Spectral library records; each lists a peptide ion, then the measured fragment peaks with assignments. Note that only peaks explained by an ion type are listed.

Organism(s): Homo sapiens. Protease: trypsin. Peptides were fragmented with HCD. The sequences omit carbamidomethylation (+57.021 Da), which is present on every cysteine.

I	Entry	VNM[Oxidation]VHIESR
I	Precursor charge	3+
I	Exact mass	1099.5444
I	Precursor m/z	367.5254
110.072 (24) (immonium H)
175.120 (18) (y1)
223.157 (4) (int HI-CO)
245.126 (3) (y2-NH3)
251.151 (4) (int HI)
262.089 (44) (int NM[Oxidation])
262.153 (52) (y2)
297.159 (5) (b3-CH4SO)
321.175 (58) (y5++)
361.156 (5) (b3)
370.710 (15) (y6++)
391.197 (40) (y3)
412.228 (25) (y7-CH4SO++)
444.226 (12) (y7++)
444.729 (13) (y7++ iso1)
469.251 (37) (y8-CH4SO++)
492.735 (35) (y8-NH3++)
501.249 (61) (y8++)
504.282 (68) (y4)
624.313 (4) (y5-NH3)
641.342 (100) (y5)
740.414 (40) (y6)
Confidence: 99%

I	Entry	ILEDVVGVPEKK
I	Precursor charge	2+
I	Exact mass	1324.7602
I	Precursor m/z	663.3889
102.056 (7) (immonium E)
129.102 (44) (y1-H2O)
130.086 (19) (y1-NH3)
147.113 (27) (y1)
199.180 (99) (a2)
215.139 (12) (int LE-CO)
227.103 (18) (int PE)
227.176 (59) (b2)
243.134 (13) (int LE)
245.077 (5) (int ED)
275.207 (25) (y2)
326.135 (4) (int EDV-H2O)
344.146 (6) (int EDV)
355.197 (31) (int PEK)
358.161 (14) (int LED)
457.228 (21) (int LEDV)
471.244 (20) (b4)
501.303 (100) (y4)
550.306 (7) (y10++)
570.314 (6) (b5)
606.846 (19) (y11++)
657.393 (52) (y6)
726.402 (5) (b7)
756.460 (53) (y7)
855.531 (14) (y8)
970.563 (24) (y9)
1081.589 (5) (y10-H2O)
1099.603 (55) (y10)
Confidence: 99%

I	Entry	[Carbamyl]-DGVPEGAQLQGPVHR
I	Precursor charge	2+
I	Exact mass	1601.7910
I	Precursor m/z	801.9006
101.071 (8) (immonium Q)
102.055 (5) (immonium E)
129.102 (9) (int GV-CO)
157.097 (6) (int GV)
175.119 (8) (y1)
216.062 (25) (b2)
227.102 (8) (int PE)
284.124 (5) (int PEG)
287.135 (19) (a3)
312.178 (5) (y2)
315.130 (17) (b3)
355.161 (5) (int PEGA)
483.220 (5) (int PEGAQ)
531.794 (4) (y10++)
565.320 (13) (y5)
636.331 (5) (y12-NH3++)
644.842 (100) (y12++)
693.383 (8) (y6)
793.389 (8) (prec-NH3++)
806.464 (5) (y7)
934.518 (4) (y8)
1062.580 (6) (y10)
1288.677 (42) (y12)
Confidence: 99%